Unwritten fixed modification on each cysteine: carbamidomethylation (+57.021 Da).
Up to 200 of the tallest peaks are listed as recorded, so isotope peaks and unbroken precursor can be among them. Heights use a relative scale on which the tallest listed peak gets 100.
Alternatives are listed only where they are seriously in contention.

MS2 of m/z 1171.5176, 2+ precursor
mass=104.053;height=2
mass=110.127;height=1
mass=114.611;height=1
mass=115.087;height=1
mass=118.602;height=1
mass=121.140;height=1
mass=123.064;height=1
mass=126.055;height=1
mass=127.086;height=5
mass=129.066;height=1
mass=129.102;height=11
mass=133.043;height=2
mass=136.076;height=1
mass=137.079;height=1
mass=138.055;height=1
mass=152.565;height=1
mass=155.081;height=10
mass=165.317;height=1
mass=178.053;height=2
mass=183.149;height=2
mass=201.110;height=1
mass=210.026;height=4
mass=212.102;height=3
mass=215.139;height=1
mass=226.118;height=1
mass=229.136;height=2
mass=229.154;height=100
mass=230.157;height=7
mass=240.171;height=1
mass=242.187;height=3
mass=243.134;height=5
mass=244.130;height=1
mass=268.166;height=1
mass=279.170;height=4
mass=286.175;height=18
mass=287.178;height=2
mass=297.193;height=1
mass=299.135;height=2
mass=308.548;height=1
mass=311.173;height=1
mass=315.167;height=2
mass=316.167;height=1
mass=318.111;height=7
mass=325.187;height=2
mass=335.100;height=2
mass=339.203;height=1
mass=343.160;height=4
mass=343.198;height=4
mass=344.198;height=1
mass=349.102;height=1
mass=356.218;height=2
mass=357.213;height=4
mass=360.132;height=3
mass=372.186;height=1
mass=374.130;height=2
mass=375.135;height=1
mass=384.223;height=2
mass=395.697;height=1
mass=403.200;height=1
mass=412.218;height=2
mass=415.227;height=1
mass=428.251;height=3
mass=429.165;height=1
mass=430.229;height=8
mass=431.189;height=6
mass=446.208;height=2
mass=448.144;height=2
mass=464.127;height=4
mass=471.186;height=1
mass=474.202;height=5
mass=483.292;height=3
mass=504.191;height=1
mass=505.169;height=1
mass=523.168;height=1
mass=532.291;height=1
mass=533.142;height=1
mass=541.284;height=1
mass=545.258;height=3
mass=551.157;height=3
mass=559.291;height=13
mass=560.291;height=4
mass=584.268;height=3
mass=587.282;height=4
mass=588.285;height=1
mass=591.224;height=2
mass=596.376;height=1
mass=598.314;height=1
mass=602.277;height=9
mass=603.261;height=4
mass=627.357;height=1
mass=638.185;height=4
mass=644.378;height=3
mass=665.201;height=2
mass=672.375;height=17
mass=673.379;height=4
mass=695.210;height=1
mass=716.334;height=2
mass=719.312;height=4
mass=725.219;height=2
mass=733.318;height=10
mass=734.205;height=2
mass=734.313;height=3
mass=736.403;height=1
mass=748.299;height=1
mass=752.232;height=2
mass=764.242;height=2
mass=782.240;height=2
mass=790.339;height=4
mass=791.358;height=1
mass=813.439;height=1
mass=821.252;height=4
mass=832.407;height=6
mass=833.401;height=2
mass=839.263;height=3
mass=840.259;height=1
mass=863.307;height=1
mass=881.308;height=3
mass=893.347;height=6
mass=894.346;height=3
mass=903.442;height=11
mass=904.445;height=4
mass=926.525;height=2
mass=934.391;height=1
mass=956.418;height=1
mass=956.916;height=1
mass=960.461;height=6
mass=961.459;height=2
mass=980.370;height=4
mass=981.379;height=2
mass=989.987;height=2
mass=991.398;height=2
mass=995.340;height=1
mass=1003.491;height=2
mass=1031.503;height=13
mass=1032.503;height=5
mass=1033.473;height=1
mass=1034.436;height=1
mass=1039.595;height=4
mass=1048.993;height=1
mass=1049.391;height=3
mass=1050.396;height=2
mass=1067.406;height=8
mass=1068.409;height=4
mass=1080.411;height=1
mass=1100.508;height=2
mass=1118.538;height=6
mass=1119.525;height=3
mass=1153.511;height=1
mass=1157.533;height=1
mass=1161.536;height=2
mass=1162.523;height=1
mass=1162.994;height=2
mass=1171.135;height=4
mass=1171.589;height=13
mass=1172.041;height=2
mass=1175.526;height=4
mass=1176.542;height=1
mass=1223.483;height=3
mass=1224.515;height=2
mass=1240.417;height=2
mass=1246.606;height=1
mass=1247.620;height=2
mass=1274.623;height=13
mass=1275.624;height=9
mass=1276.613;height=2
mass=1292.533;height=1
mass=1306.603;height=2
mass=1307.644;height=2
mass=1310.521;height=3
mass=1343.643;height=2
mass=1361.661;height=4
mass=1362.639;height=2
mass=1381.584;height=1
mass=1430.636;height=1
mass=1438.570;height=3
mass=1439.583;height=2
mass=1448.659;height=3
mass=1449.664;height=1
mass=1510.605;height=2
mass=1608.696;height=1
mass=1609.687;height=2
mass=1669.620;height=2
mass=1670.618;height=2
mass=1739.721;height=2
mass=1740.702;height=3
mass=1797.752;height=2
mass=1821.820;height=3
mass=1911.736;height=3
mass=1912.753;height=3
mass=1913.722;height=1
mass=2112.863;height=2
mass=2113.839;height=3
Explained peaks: 229.15 -> y2 | 286.18 -> y3 | 343.20 -> y4 | 430.23 -> y5 | 545.26 -> y6 | 602.28 -> y7 | 733.32 -> y8 | 893.35 -> y9 | 980.37 -> y10 | 1067.41 -> y11 | 1223.48 -> y13 | 1310.52 -> y14 | 1381.58 -> y15 | 1438.57 -> y16 | 215.14 -> b2 | 1119.53 -> b11 | 1362.64 -> b14 | 1609.69 -> b16 | 1797.75 -> b18 | 2113.84 -> b22 | 268.17 -> y3-H2O | 325.19 -> y4-H2O | 412.22 -> y5-H2O | 584.27 -> y7-H2O | 1049.39 -> y11-H2O | 1292.53 -> y14-H2O | 1162.52 -> p-H2O++ | 1162.99 -> p-NH3++ | 127.09 -> internal GP-CO | 129.07 -> internal AG | 155.08 -> internal GP | 212.10 -> internal GGP | 226.12 -> internal SGV-H2O | 244.13 -> internal SGV | 299.14 -> internal SGGP | 315.17 -> internal ASGV | 335.10 -> internal SSC | 344.20 -> internal VMI | 349.10 -> internal CMG | 360.13 -> internal CAGA | 464.13 -> internal CMGD | 104.05 -> immonium M | 133.04 -> immonium C(cam) | 230.16 -> y2 M+1 | 287.18 -> y3 M+1 | 894.35 -> y9 M+1 | 981.38 -> y10 M+1 | 1050.40 -> y11-H2O M+1 | 1068.41 -> y11 M+1 | 1439.58 -> y16 M+1
Putative peptide: ITDVMICAGASGVSSCMGDSGGPL
Estimated probability: 90%
Lower-ranked matches: none close
Elemental formula: C93H156N26O36S4
Calculated monoisotopic mass: 2341.0058 Da
Share of listed intensity explained: 41%
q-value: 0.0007

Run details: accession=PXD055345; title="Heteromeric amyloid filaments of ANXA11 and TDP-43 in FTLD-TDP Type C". The biological source of the sample is Homo sapiens. Recorded for this sample: material: prefrontal cortex, sarkosyl-insoluble filament extract; clinical group: FTLD-TDP type C; extract: sarkosyl-insoluble, chymotrypsin digest; fraction: 1. Proteolysis: chymotrypsin. Acquired on Q Exactive Plus with HCD.